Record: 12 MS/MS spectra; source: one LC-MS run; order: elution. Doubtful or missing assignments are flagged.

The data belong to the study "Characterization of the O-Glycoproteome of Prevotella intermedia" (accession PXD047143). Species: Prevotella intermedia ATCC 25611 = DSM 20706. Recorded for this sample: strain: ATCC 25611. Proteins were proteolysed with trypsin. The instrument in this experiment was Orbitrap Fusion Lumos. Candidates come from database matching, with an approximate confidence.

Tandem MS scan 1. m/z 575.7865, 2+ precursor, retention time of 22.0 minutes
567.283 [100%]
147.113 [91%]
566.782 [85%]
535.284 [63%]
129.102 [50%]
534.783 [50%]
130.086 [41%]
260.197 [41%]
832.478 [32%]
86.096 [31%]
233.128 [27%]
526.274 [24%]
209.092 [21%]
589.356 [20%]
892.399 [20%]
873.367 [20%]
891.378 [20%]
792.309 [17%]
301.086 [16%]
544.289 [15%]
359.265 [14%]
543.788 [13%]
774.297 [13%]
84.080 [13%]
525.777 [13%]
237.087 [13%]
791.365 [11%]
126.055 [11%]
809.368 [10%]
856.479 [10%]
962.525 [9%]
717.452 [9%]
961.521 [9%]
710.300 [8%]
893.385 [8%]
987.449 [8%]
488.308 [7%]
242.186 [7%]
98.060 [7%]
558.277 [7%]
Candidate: (ac)-M(ox)EDKTEVIK (prob. 90%)
Explained intensity: 69% | Cleavages seen: 8 of 8 | Residues the ladder does not order: none
Annotated peaks: 84.080 is K-NH3 immonium | 86.096 is L/I immonium | 129.102 is y1-H2O | 130.086 is y1-NH3 | 147.113 is y1 | 242.186 is y2-H2O | 260.197 is y2 | 301.086 is b2-H2O | 359.265 is y3 | 488.308 is y4 | 543.788 is p-CH4SO^2 | 544.289 is p-CH4SO^2 M+1 | 566.782 is p-H2O^2 | 567.283 is p-H2O^2 M+1 | 589.356 is y5 | 717.452 is y6 | 774.297 is b6-H2O | 792.309 is b6 | 832.478 is y7 | 873.367 is b7-H2O | 891.378 is b7 | 961.521 is y8 | 962.525 is y8 M+1

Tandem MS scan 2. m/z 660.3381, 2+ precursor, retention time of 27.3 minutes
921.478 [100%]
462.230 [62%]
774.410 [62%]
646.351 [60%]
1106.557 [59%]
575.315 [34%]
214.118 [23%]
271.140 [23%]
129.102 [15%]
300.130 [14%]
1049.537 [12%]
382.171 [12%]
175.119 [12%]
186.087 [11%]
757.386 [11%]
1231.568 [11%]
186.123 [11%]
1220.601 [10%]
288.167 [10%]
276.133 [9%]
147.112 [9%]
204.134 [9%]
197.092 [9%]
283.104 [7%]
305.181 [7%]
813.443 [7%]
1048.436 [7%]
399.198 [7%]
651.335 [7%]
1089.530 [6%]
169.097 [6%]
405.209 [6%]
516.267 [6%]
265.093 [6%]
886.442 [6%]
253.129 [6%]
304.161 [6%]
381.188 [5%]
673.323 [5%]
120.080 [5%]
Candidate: VNGQFQAIGTER (prob. 99%)
Explained intensity: 85% | Cleavages seen: 11 of 11 | Residues the ladder does not order: none
Annotated peaks: 120.080 is F immonium | 175.119 is y1 | 186.087 is internal GQ | 186.123 is a2 | 197.092 is b2-NH3 | 214.118 is b2 | 253.129 is b3-H2O | 271.140 is b3 | 276.133 is internal QF | 300.130 is internal NGQ | 304.161 is y2 | 381.188 is b4-H2O | 382.171 is b4-NH3 | 399.198 is b4 | 405.209 is y3 | 462.230 is y4 | 516.267 is y9-H2O^2 | 575.315 is y5 | 646.351 is y6 | 651.335 is p-H2O^2 | 757.386 is y7-NH3 | 774.410 is y7 | 921.478 is y8 | 1049.537 is y9 | 1089.530 is y10-NH3 | 1106.557 is y10 | 1220.601 is y11

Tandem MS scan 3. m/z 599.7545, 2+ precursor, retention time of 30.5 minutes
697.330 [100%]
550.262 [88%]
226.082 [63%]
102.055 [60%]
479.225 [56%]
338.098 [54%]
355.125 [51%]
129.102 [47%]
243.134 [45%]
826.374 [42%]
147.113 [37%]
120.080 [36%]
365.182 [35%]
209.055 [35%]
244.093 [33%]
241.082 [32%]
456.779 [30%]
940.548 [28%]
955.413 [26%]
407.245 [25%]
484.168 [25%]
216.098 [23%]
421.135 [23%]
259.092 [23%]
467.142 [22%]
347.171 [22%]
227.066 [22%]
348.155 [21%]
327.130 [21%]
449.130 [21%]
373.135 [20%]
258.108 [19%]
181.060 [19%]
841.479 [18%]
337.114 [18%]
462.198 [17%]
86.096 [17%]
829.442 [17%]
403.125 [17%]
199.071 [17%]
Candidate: ENEEFANW(diox)K (prob. 90%)
Explained intensity: 66% | Cleavages seen: 7 of 8 | Residues the ladder does not order: E1-N2
Annotated peaks: 102.055 is a1 | 120.080 is F immonium | 129.102 is y1-H2O | 147.113 is y1 | 216.098 is a2 | 226.082 is b2-H2O | 227.066 is b2-NH3 | 241.082 is internal EE-H2O | 244.093 is b2 | 259.092 is internal EE | 347.171 is y2-H2O | 348.155 is y2-NH3 | 355.125 is b3-H2O | 365.182 is y2 | 373.135 is b3 | 462.198 is y3-NH3 | 479.225 is y3 | 484.168 is b4-H2O | 550.262 is y4 | 697.330 is y5 | 826.374 is y6 | 955.413 is y7

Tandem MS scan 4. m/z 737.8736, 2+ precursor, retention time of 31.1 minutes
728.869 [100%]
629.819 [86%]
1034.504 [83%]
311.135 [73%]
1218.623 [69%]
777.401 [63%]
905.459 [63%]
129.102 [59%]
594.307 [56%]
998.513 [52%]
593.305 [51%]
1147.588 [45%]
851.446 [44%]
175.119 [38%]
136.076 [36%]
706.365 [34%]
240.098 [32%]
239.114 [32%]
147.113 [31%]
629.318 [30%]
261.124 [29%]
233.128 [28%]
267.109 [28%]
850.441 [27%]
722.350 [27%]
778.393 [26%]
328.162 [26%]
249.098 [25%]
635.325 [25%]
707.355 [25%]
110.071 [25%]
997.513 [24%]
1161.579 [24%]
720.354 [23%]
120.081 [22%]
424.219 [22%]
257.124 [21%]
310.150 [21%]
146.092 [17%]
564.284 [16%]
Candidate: QQALQ(deam)QAAANFQR (prob. 99%)
Explained intensity: 50% | Cleavages seen: 9 of 12 | Residues the ladder does not order: N10-Q12
Annotated peaks: 120.081 is F immonium | 175.119 is y1 | 239.114 is b2-H2O | 240.098 is b2-NH3 | 257.124 is b2 | 310.150 is b3-H2O | 311.135 is b3-NH3 | 328.162 is b3 | 424.219 is b4-NH3 | 564.284 is y4 | 635.325 is y5 | 706.365 is y6 | 728.869 is p-H2O^2 | 777.401 is y7 | 905.459 is y8 | 1034.504 is y9 | 1147.588 is y10 | 1218.623 is y11

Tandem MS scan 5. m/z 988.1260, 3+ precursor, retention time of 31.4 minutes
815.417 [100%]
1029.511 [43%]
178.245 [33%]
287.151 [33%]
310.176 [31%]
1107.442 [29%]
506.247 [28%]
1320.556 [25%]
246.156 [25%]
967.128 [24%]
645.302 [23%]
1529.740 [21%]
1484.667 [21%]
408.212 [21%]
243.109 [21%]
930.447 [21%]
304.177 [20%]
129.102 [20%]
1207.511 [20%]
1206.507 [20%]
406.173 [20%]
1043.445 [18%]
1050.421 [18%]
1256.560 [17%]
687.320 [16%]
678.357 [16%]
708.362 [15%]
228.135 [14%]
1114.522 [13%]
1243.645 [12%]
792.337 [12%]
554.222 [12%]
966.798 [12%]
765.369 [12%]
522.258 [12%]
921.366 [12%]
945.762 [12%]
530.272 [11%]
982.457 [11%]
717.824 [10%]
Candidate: FRPEDM(ox)EEGVNINGN(deam)TIVDHRPDYK (prob. 60%) / FRPEDM(ox)EEGVNIN(deam)GNTIVDHRPDYK (prob. 30%)
Annotated peaks, assuming the first: 129.102 is y1-H2O | 228.135 is internal NI | 287.151 is b2-NH3 | 304.177 is b2 | 310.176 is y2 | 408.212 is y6^2 | 506.247 is internal DHRP | 522.258 is y4 | 530.272 is b4 | 554.222 is b9^2 | 645.302 is b5 | 678.357 is y5 | 765.369 is y13^2 | 792.337 is b6 | 815.417 is y6 | 930.447 is y7 | 966.798 is p-CH4SO^3 | 967.128 is p-CH4SO^3 M+1 | 982.457 is p-NH3^3 | 1029.511 is y8 | 1043.445 is b9-CH4SO | 1050.421 is b8 | 1107.442 is b9 | 1206.507 is b10 | 1207.511 is b10 M+1 | 1243.645 is y10 | 1256.560 is b11-CH4SO | 1320.556 is b11 | 1529.740 is y13

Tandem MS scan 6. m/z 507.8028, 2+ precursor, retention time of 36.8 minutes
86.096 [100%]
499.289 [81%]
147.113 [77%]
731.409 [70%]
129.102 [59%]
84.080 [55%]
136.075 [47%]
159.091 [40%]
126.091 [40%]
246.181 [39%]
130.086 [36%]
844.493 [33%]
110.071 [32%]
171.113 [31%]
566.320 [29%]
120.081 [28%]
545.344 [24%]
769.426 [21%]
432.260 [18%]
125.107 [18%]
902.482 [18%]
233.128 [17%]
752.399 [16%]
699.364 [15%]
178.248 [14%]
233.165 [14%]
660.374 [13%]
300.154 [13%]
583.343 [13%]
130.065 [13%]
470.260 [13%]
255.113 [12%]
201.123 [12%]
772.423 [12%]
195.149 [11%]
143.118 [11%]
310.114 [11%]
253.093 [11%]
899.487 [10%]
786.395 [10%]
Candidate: (ac)-KLADIWVK (prob. 90%)
Explained intensity: 70% | Cleavages seen: 7 of 7 | Residues the ladder does not order: none
Annotated peaks: 84.080 is K-NH3 immonium | 86.096 is L/I immonium | 129.102 is y1-H2O | 130.086 is y1-NH3 | 143.118 is a1 | 147.113 is y1 | 159.091 is W immonium | 171.113 is b1 | 246.181 is y2 | 300.154 is internal LAD | 432.260 is y3 | 470.260 is b4 | 499.289 is p-NH3^2 | 545.344 is y4 | 566.320 is b5-NH3 | 583.343 is b5 | 660.374 is y5 | 731.409 is y6 | 752.399 is b6-NH3 | 769.426 is b6 | 844.493 is y7

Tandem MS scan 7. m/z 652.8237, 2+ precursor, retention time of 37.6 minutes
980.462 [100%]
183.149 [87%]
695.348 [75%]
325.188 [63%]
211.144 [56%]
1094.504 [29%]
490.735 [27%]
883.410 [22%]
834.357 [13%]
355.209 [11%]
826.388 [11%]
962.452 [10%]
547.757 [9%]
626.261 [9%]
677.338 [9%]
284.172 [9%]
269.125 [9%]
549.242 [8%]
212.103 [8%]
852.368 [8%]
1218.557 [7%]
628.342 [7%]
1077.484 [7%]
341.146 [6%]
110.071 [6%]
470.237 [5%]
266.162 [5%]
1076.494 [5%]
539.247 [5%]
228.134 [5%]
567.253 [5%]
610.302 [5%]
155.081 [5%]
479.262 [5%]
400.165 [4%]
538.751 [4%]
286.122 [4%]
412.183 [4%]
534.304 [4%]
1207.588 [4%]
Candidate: PINPGMPQDAHK (prob. 99%)
Explained intensity: 93% | Cleavages seen: 9 of 11 | Residues the ladder does not order: P7-Q8, H11-K12
Annotated peaks: 110.071 is H immonium | 155.081 is internal PG | 183.149 is a2 | 211.144 is b2 | 212.103 is internal NP | 228.134 is internal IN | 266.162 is y2-H2O | 269.125 is internal NPG | 284.172 is y2 | 286.122 is internal PGM | 325.188 is b3 | 341.146 is internal PQD | 355.209 is y3 | 400.165 is internal NPGM | 412.183 is internal PQDA | 470.237 is y4 | 479.262 is b5 | 490.735 is y9^2 | 538.751 is y10-H2O^2 | 539.247 is y10-NH3^2 | 547.757 is y10^2 | 549.242 is internal PQDAH | 610.302 is b6 | 626.261 is internal PGMPQD | 677.338 is y6-H2O | 695.348 is y6 | 826.388 is y7 | 883.410 is y8 | 962.452 is y9-H2O | 980.462 is y9 | 1076.494 is y10-H2O | 1077.484 is y10-NH3 | 1094.504 is y10 | 1207.588 is y11

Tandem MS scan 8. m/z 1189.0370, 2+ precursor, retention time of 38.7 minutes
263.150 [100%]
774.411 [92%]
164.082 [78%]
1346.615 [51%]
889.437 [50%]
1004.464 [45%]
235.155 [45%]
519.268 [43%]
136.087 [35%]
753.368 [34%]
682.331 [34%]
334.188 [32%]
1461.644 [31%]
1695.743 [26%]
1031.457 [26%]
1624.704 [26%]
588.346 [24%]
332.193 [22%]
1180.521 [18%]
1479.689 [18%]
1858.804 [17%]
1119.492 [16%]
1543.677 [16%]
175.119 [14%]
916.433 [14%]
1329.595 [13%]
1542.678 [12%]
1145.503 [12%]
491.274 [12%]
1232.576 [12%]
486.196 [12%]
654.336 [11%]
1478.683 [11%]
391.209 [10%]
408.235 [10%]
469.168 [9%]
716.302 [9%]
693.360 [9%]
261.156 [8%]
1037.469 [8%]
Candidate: (+26)-HVAGQYAYDNLDDDGEAQTLR (prob. 90%)
Explained intensity: 86% | Cleavages seen: 16 of 20 | Residues the ladder does not order: G15-E16, A17-L20
Annotated peaks: 136.087 is a1 | 164.082 is b1 | 175.119 is y1 | 235.155 is a2 | 263.150 is b2 | 334.188 is b3 | 391.209 is b4 | 491.274 is a5 | 519.268 is b5 | 588.346 is y5 | 654.336 is a6 | 682.331 is b6 | 753.368 is b7 | 774.411 is y7 | 889.437 is y8 | 916.433 is b8 | 1004.464 is y9 | 1031.457 is b9 | 1119.492 is y10 | 1145.503 is b10 | 1180.521 is p-NH3^2 | 1232.576 is y11 | 1329.595 is y12-NH3 | 1346.615 is y12 | 1461.644 is y13 | 1624.704 is y14 | 1695.743 is y15 | 1858.804 is y16

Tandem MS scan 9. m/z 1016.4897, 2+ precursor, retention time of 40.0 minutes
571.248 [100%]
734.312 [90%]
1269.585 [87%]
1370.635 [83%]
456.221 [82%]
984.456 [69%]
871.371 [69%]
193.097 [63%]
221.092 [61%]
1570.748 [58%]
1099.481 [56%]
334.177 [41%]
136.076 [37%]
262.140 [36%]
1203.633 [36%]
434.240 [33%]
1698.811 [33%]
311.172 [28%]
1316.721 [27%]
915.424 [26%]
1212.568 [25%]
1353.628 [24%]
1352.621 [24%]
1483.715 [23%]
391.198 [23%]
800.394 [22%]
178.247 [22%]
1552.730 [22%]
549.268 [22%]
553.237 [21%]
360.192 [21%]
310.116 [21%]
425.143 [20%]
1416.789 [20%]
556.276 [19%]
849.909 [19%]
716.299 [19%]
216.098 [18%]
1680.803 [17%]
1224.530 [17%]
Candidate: GYLGASLTGLDLHYN(deam)GHDK (prob. 99%)
Explained intensity: 82% | Cleavages seen: 15 of 18 | Residues the ladder does not order: G1-Y2, G16-H17, D18-K19
Annotated peaks: 136.076 is Y immonium | 193.097 is a2 | 216.098 is internal GAS | 221.092 is b2 | 262.140 is y2 | 310.116 is internal N(deam)GH | 334.177 is b3 | 391.198 is b4 | 425.143 is internal N(deam)GHD | 456.221 is y4 | 549.268 is b6 | 553.237 is y5-H2O | 571.248 is y5 | 716.299 is y6-H2O | 734.312 is y6 | 849.909 is y16^2 | 871.371 is y7 | 984.456 is y8 | 1099.481 is y9 | 1212.568 is y10 | 1269.585 is y11 | 1352.621 is y12-H2O | 1353.628 is y12-H2O M+1 | 1370.635 is y12 | 1483.715 is y13 | 1552.730 is y14-H2O | 1570.748 is y14 | 1680.803 is y16-H2O | 1698.811 is y16

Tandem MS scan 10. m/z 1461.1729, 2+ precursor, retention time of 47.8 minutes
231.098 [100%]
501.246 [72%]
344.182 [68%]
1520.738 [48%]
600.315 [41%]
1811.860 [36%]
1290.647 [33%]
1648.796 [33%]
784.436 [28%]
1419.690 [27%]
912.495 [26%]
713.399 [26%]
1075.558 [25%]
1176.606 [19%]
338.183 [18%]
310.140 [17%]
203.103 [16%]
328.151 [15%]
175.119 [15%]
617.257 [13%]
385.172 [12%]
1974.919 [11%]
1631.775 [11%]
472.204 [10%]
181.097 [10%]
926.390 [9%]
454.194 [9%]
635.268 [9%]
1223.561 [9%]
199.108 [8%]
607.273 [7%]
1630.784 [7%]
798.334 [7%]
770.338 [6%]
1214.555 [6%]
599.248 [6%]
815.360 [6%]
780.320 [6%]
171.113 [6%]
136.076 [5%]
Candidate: TEIMPTEGSYYQTENTYQALVYYR with an M+1 precursor (prob. 99%)
Explained intensity: 92% | Cleavages seen: 18 of 23 | Residues the ladder does not order: T1-E2, P5-S9
Annotated peaks: 136.076 is Y immonium | 171.113 is internal PT-CO | 175.119 is y1 | 181.097 is internal PT-H2O | 199.108 is internal PT | 203.103 is a2 | 231.098 is b2 | 310.140 is internal PTE-H2O | 328.151 is internal PTE | 338.183 is y2 | 344.182 is b3 | 385.172 is internal PTEG | 472.204 is internal PTEGS | 501.246 is y3 | 600.315 is y4 | 635.268 is internal PTEGSY | 713.399 is y5 | 784.436 is y6 | 912.495 is y7 | 1075.558 is y8 | 1176.606 is y9 | 1214.555 is y20-H2O^2 | 1223.561 is y20^2 | 1290.647 is y10 | 1419.690 is y11 | 1520.738 is y12 | 1630.784 is y13-H2O | 1631.775 is y13-NH3 | 1648.796 is y13 | 1811.860 is y14 | 1974.919 is y15

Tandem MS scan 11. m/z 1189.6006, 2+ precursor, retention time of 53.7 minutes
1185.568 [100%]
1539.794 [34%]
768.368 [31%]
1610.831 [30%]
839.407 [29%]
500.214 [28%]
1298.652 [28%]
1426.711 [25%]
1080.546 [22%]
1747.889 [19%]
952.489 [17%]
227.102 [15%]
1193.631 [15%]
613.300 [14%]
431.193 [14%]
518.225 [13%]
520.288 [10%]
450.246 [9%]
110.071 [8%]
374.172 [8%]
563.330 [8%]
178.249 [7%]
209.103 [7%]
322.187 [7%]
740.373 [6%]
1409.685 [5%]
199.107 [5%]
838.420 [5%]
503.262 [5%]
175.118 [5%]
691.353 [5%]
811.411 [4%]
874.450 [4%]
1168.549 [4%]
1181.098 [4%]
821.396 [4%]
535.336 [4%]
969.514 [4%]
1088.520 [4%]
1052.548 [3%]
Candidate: (+26)-EAFGSIHALQIPSYFGNPTFR (prob. 90%)
Explained intensity: 95% | Cleavages seen: 16 of 20 | Residues the ladder does not order: E1-A2, S13-Y14, G16-N17, P18-T19
Annotated peaks: 110.071 is H immonium | 175.118 is y1 | 199.107 is a2 | 209.103 is internal HA | 227.102 is b2 | 322.187 is y2 | 374.172 is b3 | 431.193 is b4 | 450.246 is internal HALQ | 500.214 is b5-H2O | 503.262 is y4-NH3 | 518.225 is b5 | 520.288 is y4 | 613.300 is b6-H2O | 691.353 is y6 | 740.373 is a7 | 768.368 is b7 | 811.411 is a8 | 821.396 is b8-H2O | 838.420 is y7 | 839.407 is b8 | 874.450 is y15^2 | 952.489 is b9 | 1052.548 is a10 | 1080.546 is b10 | 1088.520 is y9 | 1168.549 is y10-NH3 | 1185.568 is y10 | 1193.631 is b11 | 1298.652 is y11 | 1409.685 is y12-NH3 | 1426.711 is y12 | 1539.794 is y13 | 1610.831 is y14 | 1747.889 is y15

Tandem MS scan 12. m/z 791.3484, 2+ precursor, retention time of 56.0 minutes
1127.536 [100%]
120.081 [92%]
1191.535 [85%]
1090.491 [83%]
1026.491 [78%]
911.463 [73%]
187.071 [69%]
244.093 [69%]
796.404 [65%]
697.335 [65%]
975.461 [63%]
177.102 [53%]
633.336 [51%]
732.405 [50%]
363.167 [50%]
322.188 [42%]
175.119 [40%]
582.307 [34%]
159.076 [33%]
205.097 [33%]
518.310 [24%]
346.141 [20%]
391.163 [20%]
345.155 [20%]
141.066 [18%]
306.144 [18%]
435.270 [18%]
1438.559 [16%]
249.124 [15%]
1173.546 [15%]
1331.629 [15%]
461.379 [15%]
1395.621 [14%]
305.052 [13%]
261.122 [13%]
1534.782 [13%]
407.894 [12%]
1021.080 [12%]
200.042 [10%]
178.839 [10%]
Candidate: GEGFTDYVDM(diox)IFR (prob. 85%)
Explained intensity: 52% | Cleavages seen: 8 of 12 | Residues the ladder does not order: G1-E2, Y7-M10
Annotated peaks: 120.081 is F immonium | 159.076 is a2 | 175.119 is y1 | 177.102 is internal GF-CO | 187.071 is b2 | 205.097 is internal GF | 244.093 is b3 | 249.124 is internal FT | 306.144 is internal GFT | 322.188 is y2 | 363.167 is a4 | 391.163 is b4 | 435.270 is y3 | 975.461 is y7 | 1090.491 is y8 | 1191.535 is y9 | 1395.621 is y11